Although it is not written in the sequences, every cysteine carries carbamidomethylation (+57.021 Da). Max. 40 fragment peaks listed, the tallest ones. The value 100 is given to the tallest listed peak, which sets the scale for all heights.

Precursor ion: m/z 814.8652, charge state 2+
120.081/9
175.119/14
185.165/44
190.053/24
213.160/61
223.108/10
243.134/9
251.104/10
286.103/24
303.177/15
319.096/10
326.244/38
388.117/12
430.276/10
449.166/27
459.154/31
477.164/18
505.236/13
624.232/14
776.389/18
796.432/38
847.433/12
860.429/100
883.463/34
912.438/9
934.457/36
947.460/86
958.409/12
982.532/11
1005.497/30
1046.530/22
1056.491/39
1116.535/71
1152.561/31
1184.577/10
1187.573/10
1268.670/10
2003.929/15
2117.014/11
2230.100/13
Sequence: (ac)-M(ox)ESAFASASAISDQR, probability 0.99
Modifications: acetylation on the N-terminus and oxidation on M1 | Formula: C66H105N19O27S | Monoisotopic mass: 1627.7148 Da | Error: +0.6 ppm | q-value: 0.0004
Assignments: 175.119 is y1, 303.177 is y2, 505.236 is y4, 776.389 is y7, 847.433 is y8, 934.457 is y9, 1005.497 is y10, 1152.561 is y11, 190.053 is b1, 319.096 is b2, 477.164 is b4, 624.232 is b5, 388.117 is b3-18, 459.154 is b4-18, 449.166 is a4, 120.081 is Imm-F

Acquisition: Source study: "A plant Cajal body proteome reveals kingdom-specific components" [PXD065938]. The specimen is from Nicotiana benthamiana. Experimental condition: material: leaf nuclear fractions and isolated Cajal bodies; extract: fluorescence-activated sorted nuclei and particles, crosslink reversed; method: label-free, Orbitrap Exploris 480, top20 HCD; pooled peak list. Proteins were digested with trypsin. These are deconvoluted peaks, so an ion of higher charge, the precursor included, can appear at its 1+ m/z.